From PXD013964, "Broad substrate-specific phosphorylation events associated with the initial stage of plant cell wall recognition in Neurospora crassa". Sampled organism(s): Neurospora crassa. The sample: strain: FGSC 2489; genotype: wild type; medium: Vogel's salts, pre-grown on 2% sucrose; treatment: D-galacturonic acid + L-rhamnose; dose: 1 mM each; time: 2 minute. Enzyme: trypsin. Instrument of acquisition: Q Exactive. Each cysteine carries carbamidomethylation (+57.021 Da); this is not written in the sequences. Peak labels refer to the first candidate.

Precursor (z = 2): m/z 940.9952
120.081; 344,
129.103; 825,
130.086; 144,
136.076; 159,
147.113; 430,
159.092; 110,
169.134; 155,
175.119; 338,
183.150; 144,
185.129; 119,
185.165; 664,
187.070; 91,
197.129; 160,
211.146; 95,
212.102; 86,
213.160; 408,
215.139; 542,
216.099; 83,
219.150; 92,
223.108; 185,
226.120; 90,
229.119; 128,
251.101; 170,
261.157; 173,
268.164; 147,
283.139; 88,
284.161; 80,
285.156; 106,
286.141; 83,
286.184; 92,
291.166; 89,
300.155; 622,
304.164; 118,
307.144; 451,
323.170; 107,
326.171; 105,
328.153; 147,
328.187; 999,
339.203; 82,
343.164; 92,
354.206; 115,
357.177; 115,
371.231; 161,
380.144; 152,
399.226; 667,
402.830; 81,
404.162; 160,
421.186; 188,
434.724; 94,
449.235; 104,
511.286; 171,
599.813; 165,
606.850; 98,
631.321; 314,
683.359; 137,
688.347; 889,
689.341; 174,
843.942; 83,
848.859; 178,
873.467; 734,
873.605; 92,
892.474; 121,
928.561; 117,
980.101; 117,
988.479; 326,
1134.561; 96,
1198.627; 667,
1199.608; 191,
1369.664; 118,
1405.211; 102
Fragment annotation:
- 147.11: y1
- 307.14: y2
- 421.19: y3
- 631.32: y5
- 688.35: y6
- 873.47: y8
- 988.48: y9
- 1198.63: y11
- 599.81: y11(2+)
- 1369.66: y13
- 213.16: b2
- 328.19: b3
- 399.23: b4
- 683.36: b7
- 129.10: y1-H2O
- 130.09: y1-NH3
- 404.16: y3-NH3
- 185.17: a2
- 371.23: a4
- 183.15: internal PI-CO
- 185.13: internal AL
- 187.07: internal DA
- 211.15: internal PI
- 212.10: internal NP
- 229.12: internal ID
- 268.16: internal GPI
- 285.16: internal LGN
- 286.14: internal IDG
- 300.16: internal IDA
- 326.17: internal PID
- 357.18: internal DALG
- 511.29: internal PIDGK
Proposed peptide: VIDALGNPIDGKGPINCK (0.99)
Modified residues: only the fixed ones; Elemental formula: C81H137N23O26S; Calculated mass: 1879.9826 Da; Precursor mass error: -3.6 ppm; Cleavages seen: 12 of 17; Taxon: Neurospora crassa; Observed mass: 1879.976 Da; Residues whose order the peaks leave open: V1-I2, G6-N7, P8-I9, G11-K12, P14-I15